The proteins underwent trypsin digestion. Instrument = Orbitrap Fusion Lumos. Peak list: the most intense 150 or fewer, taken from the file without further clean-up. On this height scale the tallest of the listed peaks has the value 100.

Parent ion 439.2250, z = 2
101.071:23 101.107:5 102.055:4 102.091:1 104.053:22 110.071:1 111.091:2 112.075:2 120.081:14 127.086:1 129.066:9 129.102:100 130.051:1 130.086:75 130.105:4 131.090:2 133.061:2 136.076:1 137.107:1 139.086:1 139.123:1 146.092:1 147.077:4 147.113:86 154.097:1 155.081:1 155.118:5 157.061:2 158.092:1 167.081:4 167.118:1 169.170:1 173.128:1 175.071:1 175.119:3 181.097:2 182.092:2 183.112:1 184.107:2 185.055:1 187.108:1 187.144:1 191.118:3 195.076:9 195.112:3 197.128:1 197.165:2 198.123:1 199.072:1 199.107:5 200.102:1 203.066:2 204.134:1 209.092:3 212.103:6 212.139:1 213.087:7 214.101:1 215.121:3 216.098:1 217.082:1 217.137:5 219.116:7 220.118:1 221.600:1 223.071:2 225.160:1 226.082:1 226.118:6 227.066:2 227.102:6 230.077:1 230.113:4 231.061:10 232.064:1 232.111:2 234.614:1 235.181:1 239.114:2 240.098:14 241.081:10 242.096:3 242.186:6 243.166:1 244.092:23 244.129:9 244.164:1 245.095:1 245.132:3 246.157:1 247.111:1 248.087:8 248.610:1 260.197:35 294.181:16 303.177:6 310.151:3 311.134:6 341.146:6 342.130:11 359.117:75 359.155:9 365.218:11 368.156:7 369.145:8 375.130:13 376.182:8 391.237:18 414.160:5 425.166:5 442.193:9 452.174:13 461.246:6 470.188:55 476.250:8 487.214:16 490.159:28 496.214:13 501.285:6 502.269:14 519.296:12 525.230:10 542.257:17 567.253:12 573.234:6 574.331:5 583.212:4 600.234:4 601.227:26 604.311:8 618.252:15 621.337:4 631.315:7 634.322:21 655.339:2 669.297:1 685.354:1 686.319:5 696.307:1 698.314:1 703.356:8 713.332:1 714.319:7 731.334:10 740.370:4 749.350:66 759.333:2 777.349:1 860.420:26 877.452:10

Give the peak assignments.
imm Q 101.071
a1 101.107
imm M 104.053
y1-H2O 129.102
y1-NH3 130.086
y1-H2O M+1 130.105
y1-NH3 M+1 131.090
y1 147.113
internal-DD-CO 203.066
internal-DQ-CO 216.098
internal-ML-CO 217.137
b2-H2O 226.118
b2-NH3 227.102
internal-DD 231.061
internal-DD M+1 232.064
y2-H2O 242.186
internal-DQ 244.092
b2 244.129
internal-DQ M+1 245.095
internal-ML 245.132
y2 260.197
b3-H2O 341.146
b3-NH3 342.130
internal-DDQ 359.117
b3 359.155
y3 391.237
b4-NH3 470.188
b4 487.214
internal-DDQM 490.159
y4-H2O 501.285
y4-NH3 502.269
y4 519.296
b5-NH3 601.227
b5 618.252
y5 634.322
b6-H2O 713.332
b6-NH3 714.319
b6 731.334
y6 749.350

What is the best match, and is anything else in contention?
KDDQMLK
P(correct): 0.99
Other possibilities: none close